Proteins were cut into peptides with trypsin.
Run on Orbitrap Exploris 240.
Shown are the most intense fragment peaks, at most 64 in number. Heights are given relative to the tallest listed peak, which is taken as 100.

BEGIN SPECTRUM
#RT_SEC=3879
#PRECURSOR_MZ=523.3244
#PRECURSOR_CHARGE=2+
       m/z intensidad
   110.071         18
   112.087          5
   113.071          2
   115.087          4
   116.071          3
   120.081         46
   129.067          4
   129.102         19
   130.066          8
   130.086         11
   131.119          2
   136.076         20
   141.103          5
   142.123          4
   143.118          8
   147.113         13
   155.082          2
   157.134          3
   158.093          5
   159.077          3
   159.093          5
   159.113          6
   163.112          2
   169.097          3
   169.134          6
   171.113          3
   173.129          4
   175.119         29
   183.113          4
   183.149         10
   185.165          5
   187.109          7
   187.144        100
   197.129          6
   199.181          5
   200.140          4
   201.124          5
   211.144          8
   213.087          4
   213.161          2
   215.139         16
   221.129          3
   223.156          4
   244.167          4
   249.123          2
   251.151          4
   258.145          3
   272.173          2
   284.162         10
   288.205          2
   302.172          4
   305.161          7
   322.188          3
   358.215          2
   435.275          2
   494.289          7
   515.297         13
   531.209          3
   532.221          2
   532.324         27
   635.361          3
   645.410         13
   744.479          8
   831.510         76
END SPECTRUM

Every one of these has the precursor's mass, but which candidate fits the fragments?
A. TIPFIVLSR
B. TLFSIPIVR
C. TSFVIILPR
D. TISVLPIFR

Candidate D, TISVLPIFR.

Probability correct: 99%
Explained peaks:
187.144 → a2
831.510 → y7
120.081 → imm F
175.119 → y1
532.324 → y4
215.139 → b2
645.410 → y5
515.297 → y4-NH3
183.149 → int LP-CO
284.162 → b3-H2O
744.479 → y6
211.144 → int LP
187.109 → int SV
305.161 → y2-NH3
159.113 → int SV-CO
197.129 → b2-H2O
112.087 → imm R-NH3
201.124 → int IS
185.165 → int VL-CO
158.093 → y1-NH3
183.113 → int IS-H2O
302.172 → b3
173.129 → int IS-CO
322.188 → y2
169.097 → int SV-H2O
358.215 → int PIF
435.275 → y3
213.161 → int VL